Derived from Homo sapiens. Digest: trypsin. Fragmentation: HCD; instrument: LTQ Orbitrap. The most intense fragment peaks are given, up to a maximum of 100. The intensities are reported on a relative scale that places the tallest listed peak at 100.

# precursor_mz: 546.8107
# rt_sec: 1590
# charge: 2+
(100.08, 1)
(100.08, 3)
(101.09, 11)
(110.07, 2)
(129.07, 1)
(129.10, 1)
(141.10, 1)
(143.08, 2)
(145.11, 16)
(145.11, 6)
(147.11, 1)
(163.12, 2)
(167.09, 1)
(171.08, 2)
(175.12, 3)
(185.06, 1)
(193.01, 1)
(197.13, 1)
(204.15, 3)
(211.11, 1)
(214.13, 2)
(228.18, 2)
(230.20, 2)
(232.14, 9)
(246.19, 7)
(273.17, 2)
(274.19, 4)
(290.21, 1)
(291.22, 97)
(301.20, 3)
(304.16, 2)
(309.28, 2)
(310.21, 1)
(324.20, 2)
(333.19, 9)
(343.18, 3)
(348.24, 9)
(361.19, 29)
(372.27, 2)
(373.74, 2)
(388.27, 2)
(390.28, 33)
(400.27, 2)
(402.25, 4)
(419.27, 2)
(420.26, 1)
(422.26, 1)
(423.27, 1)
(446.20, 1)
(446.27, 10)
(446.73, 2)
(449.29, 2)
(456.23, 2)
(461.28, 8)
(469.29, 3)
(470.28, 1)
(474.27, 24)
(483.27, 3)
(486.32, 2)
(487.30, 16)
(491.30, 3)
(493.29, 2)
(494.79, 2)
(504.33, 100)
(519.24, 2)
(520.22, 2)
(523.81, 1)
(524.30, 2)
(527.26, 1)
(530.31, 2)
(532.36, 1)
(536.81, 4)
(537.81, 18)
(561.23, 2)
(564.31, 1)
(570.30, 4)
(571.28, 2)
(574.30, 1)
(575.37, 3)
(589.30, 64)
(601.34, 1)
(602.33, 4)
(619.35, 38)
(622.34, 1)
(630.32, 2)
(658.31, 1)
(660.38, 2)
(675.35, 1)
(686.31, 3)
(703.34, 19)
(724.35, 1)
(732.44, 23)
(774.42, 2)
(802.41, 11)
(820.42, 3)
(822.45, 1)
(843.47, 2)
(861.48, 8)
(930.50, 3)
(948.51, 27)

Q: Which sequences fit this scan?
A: (itraq4)-SEIDNVK(itraq4) (almost certain, 99%)

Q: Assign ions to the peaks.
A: 145.11 (tag ion); 204.15 (a1); 232.14 (b1); 274.19 (y1-NH3); 291.22 (y1); 333.19 (a2); 343.18 (b2-H2O); 361.19 (b2); 372.27 (y2-H2O); 390.28 (y2); 446.27 (a3); 474.27 (b3); 486.32 (y3-H2O); 487.30 (y3-NH3); 504.33 (y3); 537.81 (precursor-H2O^2); 571.28 (b4-H2O); 589.30 (b4); 601.34 (y4-H2O); 602.33 (y4-NH3); 619.35 (y4); 675.35 (a5); 686.31 (b5-NH3); 703.34 (b5); 732.44 (y5); 774.42 (a6); 802.41 (b6); 843.47 (y6-H2O); 861.48 (y6)

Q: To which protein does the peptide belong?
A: Keratin, type II cytoskeletal 1 (KRT1, P04264), residues 410 to 416.

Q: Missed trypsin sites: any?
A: None were missed.

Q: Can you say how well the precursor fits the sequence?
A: The m/z calculates to 546.8106, so the error is +0.2 ppm.